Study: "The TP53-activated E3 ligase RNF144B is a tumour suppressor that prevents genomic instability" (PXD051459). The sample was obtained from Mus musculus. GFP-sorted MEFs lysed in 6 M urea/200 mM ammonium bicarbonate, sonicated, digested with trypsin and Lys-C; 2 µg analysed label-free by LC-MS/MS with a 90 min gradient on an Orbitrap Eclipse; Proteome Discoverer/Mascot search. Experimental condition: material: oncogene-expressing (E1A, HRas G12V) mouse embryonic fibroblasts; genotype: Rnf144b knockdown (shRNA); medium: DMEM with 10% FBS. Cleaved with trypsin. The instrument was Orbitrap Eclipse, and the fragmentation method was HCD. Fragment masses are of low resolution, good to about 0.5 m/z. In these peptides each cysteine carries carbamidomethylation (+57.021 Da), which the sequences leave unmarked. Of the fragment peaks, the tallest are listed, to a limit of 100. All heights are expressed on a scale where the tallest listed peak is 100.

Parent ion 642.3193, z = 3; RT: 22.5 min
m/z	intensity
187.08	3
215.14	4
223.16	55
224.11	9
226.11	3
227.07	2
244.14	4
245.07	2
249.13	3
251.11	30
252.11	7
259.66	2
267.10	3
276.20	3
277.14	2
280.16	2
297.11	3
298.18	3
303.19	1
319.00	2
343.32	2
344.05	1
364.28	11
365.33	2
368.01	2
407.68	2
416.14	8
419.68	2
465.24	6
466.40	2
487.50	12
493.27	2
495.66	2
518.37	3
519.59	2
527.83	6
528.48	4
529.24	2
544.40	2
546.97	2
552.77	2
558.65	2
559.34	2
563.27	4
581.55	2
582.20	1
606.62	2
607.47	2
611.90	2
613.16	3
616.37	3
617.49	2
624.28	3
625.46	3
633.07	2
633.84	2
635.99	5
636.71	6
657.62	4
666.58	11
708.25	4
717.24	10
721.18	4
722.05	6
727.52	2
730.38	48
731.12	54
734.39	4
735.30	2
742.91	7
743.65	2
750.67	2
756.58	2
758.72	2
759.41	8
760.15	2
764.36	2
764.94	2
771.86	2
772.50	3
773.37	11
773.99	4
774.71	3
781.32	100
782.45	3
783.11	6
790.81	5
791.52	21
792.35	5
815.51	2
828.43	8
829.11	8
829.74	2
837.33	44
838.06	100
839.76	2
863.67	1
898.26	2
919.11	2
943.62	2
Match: SYLTPVRDEESESQRK selected as M+1
Match confidence: fairly high
Next best: TPAAGPGQGTGSVAPGTNTQR, very low
The evidence is split between these peptides.
Chemical formula: C80H130N24O31
Explained intensity: 43%
Backbone bonds with an ion: 6 of 15
Observed mass: 1923.936 Da (M+1 peak)
Order not shown by the fragments: P5-E10, S11-E12, S13-K16
Peaks accounted for (top candidate): 223.16 -> a2, 251.11 -> b2, 364.28 -> b3, 365.33 -> b3 iso1, 465.24 -> b4, 466.40 -> b4 iso1, 487.50 -> y12+++, 518.37 -> y4, 717.24 -> y6-NH3, 730.38 -> y12++, 734.39 -> y6, 735.30 -> y6 iso1, 781.32 -> y13++, 828.43 -> y14-H2O++, 837.33 -> y14++, 919.11 -> y15++